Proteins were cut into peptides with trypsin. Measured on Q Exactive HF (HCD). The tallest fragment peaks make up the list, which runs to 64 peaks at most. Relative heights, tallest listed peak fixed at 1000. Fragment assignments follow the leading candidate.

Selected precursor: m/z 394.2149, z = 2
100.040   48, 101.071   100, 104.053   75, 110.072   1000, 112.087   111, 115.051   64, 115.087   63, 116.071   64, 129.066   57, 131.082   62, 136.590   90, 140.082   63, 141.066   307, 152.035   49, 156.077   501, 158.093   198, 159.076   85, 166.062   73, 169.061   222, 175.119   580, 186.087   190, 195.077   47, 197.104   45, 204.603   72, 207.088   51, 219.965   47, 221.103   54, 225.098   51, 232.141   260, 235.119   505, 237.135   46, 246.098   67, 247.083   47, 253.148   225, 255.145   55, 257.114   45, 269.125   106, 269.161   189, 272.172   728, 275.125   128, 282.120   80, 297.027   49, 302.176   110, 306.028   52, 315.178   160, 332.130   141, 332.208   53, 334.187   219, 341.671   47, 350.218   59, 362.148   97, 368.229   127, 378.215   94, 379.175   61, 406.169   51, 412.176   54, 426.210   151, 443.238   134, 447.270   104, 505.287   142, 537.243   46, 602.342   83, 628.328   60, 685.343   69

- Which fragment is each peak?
  immonium H = 110.07, y1 = 156.08, a2 = 158.09, b2-NH3 = 169.06, b2 = 186.09, y4²⁺ = 253.15, a3 = 255.15, y2 = 269.16, internal PHV = 334.19, y3-H2O = 350.22, y3 = 368.23, internal PHVI = 447.27, y4 = 505.29, y5 = 602.34

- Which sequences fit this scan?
  ANPHVIH
Confidence: almost certain, 98%

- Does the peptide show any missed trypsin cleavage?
  No site was missed.

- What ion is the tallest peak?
  m/z 110.072 is assigned as immonium H, that is, the immonium ion of histidine.

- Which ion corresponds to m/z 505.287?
  Peak at m/z 505.287, assigned y4: the last 4 residues (HVIH), charge 1+.